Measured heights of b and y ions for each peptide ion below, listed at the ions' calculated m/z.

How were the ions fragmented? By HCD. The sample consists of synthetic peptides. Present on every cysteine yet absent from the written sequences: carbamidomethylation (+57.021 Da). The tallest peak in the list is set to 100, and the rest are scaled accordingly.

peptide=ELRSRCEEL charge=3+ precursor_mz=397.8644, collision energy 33
- (132.102 63) y1
- (243.134 14) b2
- (321.688 12) b5(2+)
- (401.703 34) b6(2+)
- (466.224 100) b7(2+)
- (475.230 7) y7(2+)
- (530.746 64) b8(2+)

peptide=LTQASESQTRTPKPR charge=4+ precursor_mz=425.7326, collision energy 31
- (175.119 3) y1
- (215.139 11) b2
- (249.163 2) y4(2+)
- (272.172 6) y2
- (328.530 1) y8(3+)
- (343.198 1) b3
- (357.540 5) y9(3+)
- (377.738 2) y6(2+)
- (400.267 1) y3
- (400.555 1) y10(3+)
- (414.235 1) b4
- (428.262 12) y7(2+)
- (429.565 13) y11(3+)
- (453.244 11) y12(3+)
- (492.291 13) y8(2+)
- (495.930 2) y13(3+)
- (497.319 6) y4
- (501.267 1) b5
- (509.270 1) b14(3+)
- (529.613 4) y14(3+)
- (535.807 55) y9(2+)
- (598.367 2) y5
- (600.328 29) y10(2+)
- (602.302 1) b11(2+)
- (643.844 80) y11(2+)
- (679.363 100) y12(2+)
- (717.341 1) b7
- (743.392 4) y13(2+)

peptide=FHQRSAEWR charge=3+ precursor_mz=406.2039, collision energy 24
- (175.119 2) y1
- (285.135 23) b2
- (328.667 1) b5(2+)
- (361.198 15) y2
- (364.185 2) b6(2+)
- (402.709 6) y6(2+)
- (413.193 1) b3
- (428.707 5) b7(2+)
- (466.738 100) y7(2+)
- (490.241 3) y3
- (521.746 1) b8(2+)
- (535.268 50) y8(2+)
- (561.278 2) y4
- (648.310 2) y5
- (727.363 1) b6
- (856.406 1) b7

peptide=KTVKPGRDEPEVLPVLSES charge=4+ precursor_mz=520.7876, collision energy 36
- (106.050 29) y1
- (230.150 1) b2
- (235.092 5) y2
- (322.124 5) y3
- (329.218 2) b3
- (413.223 8) b11(3+)
- (435.209 1) y4
- (441.761 1) b8(2+)
- (446.245 8) b12(3+)
- (457.313 5) b4
- (483.940 13) b13(3+)
- (506.283 2) b9(2+)
- (516.291 11) b14(3+)
- (549.314 1) b15(3+)
- (554.809 1) b10(2+)
- (619.330 38) b11(2+)
- (631.330 4) y6
- (651.349 11) y18(3+)
- (668.865 69) b12(2+)
- (725.407 100) b13(2+)
- (744.414 1) y7
- (773.933 13) b14(2+)
- (823.467 33) b15(2+)
- (880.009 3) b16(2+)
- (1011.558 1) b9